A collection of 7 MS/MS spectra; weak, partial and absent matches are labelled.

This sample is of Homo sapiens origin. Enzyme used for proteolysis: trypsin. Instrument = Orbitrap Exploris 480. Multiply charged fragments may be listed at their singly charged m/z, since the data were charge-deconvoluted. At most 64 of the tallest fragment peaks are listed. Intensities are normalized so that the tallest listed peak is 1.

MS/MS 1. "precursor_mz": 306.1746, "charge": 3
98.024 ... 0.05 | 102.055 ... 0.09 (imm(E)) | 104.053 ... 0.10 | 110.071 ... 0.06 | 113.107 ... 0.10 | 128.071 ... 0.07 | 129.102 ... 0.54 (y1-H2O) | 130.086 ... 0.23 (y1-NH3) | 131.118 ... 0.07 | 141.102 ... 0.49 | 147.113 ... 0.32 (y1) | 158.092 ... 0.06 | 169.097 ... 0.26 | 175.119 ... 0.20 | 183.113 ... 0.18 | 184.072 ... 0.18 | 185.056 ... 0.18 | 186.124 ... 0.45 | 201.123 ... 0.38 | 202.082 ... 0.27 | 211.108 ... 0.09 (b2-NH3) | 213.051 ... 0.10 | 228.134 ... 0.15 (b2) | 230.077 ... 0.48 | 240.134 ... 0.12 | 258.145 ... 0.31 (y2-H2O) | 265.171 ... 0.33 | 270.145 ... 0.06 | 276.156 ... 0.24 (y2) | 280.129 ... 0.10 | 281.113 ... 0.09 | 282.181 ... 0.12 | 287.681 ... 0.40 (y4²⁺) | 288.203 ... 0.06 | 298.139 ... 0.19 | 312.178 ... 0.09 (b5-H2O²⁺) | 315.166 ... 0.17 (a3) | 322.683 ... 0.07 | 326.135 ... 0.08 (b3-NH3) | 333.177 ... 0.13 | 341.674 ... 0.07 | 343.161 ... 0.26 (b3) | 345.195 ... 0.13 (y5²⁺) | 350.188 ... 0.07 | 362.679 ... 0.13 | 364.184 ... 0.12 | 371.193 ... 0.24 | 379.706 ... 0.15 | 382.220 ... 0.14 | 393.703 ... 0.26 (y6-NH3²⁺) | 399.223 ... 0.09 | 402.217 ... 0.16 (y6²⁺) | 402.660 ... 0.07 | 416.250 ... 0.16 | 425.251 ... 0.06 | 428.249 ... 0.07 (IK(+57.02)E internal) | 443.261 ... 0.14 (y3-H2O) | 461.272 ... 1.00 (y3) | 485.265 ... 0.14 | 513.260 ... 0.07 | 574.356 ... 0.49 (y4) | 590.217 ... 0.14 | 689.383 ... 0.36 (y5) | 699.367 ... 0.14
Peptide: LNDIK(+57.02)EK
Posterior probability: 60%
Close rivals: LNDIKE(+57.02)K, probability 10%
These differ only in where the modification sits.
Precursor neutral mass: 915.502 Da

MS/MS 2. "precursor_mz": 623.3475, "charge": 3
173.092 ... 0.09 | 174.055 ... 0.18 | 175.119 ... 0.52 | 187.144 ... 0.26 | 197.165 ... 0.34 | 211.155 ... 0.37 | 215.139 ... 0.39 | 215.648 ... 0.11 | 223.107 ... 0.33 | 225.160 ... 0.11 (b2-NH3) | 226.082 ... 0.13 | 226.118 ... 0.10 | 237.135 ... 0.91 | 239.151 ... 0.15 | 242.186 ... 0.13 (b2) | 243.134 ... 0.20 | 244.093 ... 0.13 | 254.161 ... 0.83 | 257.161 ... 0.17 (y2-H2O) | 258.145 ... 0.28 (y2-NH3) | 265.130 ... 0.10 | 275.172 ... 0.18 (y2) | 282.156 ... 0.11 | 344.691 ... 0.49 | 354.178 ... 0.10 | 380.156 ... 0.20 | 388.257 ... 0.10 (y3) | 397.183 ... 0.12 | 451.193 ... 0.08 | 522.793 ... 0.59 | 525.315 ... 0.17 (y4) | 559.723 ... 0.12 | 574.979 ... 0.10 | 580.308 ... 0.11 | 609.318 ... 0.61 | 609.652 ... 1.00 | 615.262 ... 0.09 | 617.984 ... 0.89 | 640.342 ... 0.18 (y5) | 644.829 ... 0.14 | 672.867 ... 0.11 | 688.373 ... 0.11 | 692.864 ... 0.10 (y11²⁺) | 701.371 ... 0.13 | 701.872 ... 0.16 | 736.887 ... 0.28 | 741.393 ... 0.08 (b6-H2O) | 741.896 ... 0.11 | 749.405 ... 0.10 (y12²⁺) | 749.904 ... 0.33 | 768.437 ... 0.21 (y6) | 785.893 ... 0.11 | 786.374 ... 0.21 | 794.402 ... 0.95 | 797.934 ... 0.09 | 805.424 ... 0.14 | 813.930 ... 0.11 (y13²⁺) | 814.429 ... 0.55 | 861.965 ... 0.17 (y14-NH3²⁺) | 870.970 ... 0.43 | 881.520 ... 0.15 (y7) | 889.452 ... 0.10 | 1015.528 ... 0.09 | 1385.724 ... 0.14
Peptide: KIELGW(+31.99)EVIKDHLQK
Posterior probability: 40%
Precursor neutral mass: 1867.021 Da

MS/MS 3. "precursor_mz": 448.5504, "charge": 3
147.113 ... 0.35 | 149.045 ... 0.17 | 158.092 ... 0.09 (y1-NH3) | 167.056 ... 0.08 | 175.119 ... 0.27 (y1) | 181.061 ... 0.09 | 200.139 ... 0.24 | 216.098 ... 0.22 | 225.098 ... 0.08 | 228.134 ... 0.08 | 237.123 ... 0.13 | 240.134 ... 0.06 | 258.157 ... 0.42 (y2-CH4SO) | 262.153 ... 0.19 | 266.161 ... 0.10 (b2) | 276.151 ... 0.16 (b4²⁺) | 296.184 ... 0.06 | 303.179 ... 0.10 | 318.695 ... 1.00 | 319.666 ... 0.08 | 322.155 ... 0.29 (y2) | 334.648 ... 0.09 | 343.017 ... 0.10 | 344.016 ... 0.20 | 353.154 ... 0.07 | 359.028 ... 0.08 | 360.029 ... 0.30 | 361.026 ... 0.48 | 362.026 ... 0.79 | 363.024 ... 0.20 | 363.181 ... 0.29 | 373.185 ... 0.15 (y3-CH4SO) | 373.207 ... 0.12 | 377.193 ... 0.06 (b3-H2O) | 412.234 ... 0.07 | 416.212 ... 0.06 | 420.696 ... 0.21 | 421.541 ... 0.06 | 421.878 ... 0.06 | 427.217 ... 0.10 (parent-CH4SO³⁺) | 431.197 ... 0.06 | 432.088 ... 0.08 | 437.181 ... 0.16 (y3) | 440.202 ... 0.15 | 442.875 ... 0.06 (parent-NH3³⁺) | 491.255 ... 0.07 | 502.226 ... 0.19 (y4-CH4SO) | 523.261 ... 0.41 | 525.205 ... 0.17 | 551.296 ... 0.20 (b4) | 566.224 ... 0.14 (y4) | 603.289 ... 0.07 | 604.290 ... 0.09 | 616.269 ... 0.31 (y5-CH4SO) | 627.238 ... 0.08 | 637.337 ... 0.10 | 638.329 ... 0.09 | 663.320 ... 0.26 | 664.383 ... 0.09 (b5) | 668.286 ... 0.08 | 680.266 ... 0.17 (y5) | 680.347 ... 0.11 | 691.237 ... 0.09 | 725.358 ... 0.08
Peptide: HKEK(+27.99)INEDM(+15.99)R
Posterior probability: 90%
Precursor mass error: -0.4 ppm
Share of listed intensity explained: 27%
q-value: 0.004
Source protein: DNA repair protein RAD50 (RAD50, Q92878)
Taxon: Homo sapiens
Precursor neutral mass: 1342.629 Da
Residues whose order the peaks leave open: H1-K2, E3-K4

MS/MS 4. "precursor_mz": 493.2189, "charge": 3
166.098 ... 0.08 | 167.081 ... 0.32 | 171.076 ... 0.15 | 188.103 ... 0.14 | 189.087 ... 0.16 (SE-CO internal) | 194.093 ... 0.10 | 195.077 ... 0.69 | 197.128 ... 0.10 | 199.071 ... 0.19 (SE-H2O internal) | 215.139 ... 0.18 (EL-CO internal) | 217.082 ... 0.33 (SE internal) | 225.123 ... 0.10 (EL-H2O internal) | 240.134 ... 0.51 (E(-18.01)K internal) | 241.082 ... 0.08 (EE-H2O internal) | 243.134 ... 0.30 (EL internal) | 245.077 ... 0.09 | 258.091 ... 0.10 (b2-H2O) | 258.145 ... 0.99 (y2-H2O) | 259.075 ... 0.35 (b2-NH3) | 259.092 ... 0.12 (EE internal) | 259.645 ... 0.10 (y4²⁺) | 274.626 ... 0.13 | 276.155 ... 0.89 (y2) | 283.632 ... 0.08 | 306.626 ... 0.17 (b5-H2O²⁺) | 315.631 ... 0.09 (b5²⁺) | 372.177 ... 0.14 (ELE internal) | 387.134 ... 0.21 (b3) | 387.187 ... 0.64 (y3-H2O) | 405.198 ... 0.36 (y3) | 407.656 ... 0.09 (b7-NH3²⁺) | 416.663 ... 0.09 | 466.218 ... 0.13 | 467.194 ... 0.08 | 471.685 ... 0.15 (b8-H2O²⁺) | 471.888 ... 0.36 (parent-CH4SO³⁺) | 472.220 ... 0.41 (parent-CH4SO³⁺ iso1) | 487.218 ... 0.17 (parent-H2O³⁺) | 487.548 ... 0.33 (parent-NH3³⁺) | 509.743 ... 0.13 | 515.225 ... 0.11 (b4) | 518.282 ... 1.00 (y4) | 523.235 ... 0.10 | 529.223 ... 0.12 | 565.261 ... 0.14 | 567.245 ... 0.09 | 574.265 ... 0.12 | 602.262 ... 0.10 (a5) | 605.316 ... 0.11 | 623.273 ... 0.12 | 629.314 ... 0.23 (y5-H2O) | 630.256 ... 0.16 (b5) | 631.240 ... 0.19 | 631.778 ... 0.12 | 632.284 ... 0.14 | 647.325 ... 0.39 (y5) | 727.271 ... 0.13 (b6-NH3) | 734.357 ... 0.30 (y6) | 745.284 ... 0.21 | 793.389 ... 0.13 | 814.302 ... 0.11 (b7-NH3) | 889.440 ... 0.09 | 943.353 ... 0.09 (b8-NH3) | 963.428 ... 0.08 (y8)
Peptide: QM(+15.99)E(-18.01)KDNSELEEK
Posterior probability: 75%
Close rivals: QM(+15.99)EKD(-18.01)NSELEEK, probability 10%
These differ only in where the modification sits.
Source protein: DNA repair protein RAD50 (RAD50, Q92878)
Taxon: Homo sapiens
Precursor neutral mass: 1476.635 Da

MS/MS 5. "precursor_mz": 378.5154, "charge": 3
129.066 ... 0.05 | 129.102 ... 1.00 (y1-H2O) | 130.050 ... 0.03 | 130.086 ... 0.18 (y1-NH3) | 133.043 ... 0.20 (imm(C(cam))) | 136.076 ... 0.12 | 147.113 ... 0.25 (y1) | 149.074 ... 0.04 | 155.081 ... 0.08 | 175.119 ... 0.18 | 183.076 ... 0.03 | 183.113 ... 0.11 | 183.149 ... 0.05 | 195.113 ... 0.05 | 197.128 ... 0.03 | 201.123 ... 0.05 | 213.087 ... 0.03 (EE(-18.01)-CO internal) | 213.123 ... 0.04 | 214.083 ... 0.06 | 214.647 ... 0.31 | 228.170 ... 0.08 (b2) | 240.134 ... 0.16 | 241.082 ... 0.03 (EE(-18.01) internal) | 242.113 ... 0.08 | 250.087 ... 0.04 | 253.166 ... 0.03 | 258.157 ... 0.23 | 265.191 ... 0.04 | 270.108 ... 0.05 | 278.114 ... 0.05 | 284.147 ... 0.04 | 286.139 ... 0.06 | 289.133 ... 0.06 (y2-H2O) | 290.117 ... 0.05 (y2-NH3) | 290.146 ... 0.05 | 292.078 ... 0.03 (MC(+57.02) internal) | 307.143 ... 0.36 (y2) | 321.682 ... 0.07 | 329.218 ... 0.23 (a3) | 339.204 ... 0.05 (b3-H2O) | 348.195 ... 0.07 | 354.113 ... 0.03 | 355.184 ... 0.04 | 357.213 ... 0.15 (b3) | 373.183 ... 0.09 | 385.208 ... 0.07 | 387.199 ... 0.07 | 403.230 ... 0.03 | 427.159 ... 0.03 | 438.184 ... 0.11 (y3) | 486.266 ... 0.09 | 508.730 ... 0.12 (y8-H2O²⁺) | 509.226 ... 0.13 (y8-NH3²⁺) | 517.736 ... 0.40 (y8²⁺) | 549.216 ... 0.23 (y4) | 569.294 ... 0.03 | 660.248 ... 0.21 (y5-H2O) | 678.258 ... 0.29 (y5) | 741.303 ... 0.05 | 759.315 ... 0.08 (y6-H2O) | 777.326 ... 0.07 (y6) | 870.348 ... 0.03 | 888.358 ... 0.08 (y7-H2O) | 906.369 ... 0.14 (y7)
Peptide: VKEVEE(-18.01)MC(+57.02)K
Posterior probability: 70%
Close rivals: VKEVE(-18.01)EMC(+57.02)K, probability 20%
These differ only in where the modification sits.
Source protein: Serine-protein kinase ATM (ATM, Q13315)
Taxon: Homo sapiens
Precursor neutral mass: 1132.524 Da

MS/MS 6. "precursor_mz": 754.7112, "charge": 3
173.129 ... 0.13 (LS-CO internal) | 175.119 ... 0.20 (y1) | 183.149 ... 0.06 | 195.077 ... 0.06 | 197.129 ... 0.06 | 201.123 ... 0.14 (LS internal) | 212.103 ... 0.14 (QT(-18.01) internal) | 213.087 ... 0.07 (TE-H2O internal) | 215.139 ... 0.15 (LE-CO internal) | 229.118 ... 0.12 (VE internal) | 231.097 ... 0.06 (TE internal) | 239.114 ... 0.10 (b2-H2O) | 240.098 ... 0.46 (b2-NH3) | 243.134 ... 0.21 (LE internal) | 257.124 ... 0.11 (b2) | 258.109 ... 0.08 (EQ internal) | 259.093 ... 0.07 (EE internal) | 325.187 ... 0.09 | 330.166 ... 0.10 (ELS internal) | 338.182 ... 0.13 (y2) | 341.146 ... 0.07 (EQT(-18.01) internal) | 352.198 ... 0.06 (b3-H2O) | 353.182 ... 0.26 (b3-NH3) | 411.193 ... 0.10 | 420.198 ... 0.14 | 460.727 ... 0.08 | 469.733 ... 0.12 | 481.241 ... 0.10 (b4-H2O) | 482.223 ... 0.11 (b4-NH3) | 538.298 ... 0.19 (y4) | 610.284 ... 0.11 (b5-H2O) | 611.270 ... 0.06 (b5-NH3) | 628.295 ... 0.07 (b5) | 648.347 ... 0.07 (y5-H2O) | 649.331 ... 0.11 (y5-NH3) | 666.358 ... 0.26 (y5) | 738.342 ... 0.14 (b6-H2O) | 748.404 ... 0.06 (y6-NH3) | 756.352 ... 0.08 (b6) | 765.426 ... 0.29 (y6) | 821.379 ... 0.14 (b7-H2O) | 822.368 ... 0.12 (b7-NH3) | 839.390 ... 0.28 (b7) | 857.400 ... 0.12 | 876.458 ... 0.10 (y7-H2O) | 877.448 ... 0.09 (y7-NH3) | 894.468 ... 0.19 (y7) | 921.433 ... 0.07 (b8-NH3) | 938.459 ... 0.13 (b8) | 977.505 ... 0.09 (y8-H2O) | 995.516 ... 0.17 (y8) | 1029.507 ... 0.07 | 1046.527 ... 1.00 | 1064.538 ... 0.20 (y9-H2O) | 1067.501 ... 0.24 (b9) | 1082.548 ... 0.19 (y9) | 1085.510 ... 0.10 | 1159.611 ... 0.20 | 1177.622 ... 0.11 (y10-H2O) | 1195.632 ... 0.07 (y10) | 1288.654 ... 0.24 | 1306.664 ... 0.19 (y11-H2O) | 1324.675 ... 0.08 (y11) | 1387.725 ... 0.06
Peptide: QQLEEQT(-18.01)VELSTEVQSLYR
Posterior probability: 90%
Precursor mass error: -2.6 ppm
Share of listed intensity explained: 73%
Source protein: DNA repair protein RAD50 (RAD50, Q92878)
Taxon: Homo sapiens
Precursor neutral mass: 2261.112 Da
Residues whose order the peaks leave open: L3-E5, S16-L17

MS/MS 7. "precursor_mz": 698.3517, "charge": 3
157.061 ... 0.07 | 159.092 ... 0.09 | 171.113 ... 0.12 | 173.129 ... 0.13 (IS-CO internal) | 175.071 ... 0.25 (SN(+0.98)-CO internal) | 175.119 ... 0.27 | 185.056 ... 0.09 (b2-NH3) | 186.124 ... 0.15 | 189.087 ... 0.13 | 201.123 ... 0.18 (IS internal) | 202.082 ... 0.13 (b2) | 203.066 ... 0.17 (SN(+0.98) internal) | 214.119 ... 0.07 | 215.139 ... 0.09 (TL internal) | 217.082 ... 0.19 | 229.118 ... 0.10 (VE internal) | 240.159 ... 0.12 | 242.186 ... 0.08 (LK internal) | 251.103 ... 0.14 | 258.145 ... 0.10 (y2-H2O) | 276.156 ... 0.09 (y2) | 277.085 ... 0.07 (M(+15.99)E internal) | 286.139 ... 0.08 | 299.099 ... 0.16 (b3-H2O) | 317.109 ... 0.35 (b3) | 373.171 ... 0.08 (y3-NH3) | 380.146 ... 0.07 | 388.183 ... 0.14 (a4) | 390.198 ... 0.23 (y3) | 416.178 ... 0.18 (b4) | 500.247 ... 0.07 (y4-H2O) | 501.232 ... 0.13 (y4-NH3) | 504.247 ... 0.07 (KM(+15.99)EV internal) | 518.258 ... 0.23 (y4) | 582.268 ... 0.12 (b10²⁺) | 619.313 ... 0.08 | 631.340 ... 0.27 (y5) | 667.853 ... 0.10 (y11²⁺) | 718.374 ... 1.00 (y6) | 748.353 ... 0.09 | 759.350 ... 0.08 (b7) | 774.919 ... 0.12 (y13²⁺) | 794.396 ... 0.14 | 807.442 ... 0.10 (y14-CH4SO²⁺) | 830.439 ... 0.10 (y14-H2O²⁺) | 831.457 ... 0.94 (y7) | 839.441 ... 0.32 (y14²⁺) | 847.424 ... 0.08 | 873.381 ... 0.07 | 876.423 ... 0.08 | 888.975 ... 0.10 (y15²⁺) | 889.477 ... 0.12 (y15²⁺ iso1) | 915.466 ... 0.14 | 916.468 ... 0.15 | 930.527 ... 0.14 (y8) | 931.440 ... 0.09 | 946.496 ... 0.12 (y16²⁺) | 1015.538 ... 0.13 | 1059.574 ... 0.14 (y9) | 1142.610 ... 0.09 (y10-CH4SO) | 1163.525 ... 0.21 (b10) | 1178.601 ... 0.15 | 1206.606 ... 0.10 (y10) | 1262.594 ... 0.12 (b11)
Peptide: NSN(+0.98)VETLKM(+15.99)EVISLQNEK
Posterior probability: 60%
Close rivals: N(+0.98)SNVETLKM(+15.99)EVISLQNEK, probability 40%
These differ only in where the modification sits.
Source protein: DNA repair protein RAD50 (RAD50, Q92878)
Taxon: Homo sapiens
Precursor neutral mass: 2092.033 Da